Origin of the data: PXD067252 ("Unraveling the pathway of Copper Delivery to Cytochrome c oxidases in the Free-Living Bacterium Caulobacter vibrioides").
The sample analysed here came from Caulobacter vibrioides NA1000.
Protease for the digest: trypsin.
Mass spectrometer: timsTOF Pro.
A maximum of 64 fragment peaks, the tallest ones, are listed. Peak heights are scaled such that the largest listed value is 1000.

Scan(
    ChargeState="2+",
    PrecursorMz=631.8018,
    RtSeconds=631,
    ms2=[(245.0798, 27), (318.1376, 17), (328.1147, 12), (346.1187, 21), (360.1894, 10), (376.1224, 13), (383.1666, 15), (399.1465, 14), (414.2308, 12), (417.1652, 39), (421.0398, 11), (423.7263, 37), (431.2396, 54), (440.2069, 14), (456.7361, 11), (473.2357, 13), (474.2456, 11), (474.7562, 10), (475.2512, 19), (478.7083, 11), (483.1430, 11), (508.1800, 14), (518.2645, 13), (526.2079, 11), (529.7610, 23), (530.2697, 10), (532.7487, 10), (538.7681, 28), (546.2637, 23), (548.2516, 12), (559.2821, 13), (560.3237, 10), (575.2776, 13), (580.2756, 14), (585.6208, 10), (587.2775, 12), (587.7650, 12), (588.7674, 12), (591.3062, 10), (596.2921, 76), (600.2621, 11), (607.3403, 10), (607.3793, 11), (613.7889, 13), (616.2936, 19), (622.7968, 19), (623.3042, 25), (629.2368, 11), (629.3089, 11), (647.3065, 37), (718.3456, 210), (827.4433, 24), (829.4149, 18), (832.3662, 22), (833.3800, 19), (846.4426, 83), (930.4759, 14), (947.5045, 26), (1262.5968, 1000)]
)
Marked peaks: y4 (431.2396), y5 (546.2637), y6 (647.3065), y7 (718.3456), y8 (846.4426), y8^2 (423.7263), y9 (947.5045), y9^2 (474.2456), y10^2 (538.7681), y11^2 (596.2921), b4 (417.1652), b6 (616.2936), b8 (832.3662), y6-18 (629.3089), y8-17 (829.4149), y9-17 (930.4759), y10-18^2 (529.7610), y11-18^2 (587.2775), y11-17^2 (587.7650), b4-18 (399.1465), prec-18^2 (622.7968), prec (1262.5968), prec-18^2+i (623.3042)
Call: ADETKATDAGQR [very strong]
Explained intensity: 79%
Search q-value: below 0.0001
Protein: ATP synthase subunit delta (atpH, B8H5I3)
Location: 2-13
Measured neutral mass: 1261.589 Da
Residues whose order the peaks leave open: A9-R12